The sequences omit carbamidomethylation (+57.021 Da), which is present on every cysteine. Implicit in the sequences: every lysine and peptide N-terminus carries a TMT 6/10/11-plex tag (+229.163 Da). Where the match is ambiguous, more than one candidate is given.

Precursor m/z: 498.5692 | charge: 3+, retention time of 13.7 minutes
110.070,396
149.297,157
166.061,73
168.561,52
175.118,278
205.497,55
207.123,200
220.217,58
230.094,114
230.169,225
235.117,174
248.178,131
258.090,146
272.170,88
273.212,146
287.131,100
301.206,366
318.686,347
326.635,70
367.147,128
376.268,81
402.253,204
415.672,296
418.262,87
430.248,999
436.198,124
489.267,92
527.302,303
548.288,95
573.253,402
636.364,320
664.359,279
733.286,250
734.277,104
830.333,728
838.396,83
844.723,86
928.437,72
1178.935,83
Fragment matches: 175.118 is y1, 436.198 is y3, 573.253 is y4, 287.131 is y4^2, 733.286 is y5, 367.147 is y5^2, 830.333 is y6, 415.672 is y6^2, 301.206 is b1, 430.248 is b2, 527.302 is b3, 664.359 is b4, 273.212 is a1, 402.253 is a2, 636.364 is a4, 207.123 is internal PH-CO, 230.094 is internal PC-CO, 235.117 is internal PH, 258.090 is internal PC, 110.070 is imm(H), 230.169 is tag ion
Candidate peptides:
  AEPHPCHTCR - near certain
PTMs: only the fixed ones
Formula: C58[13C]4H97N20[15N]O18S2
Monoisotopic mass: 1492.6866 Da
Mass error: -0.6 ppm
Backbone bonds with an ion: 8 of 9
Source protein: Protein disulfide isomerase Creld1 (Creld1, Q91XD7)
Neutral mass: 1492.686 Da
Residues whose order the peaks leave open: T8-C9

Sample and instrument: Organisms in this study: Homo sapiens and Mus musculus. The sample: method: TMT isobaric labelling, high pH reversed-phase fractionation, nanoLC-MS/MS DDA; fraction: fraction 3. Proteins were cut into peptides with trypsin. The spectra were recorded with HCD fragmentation.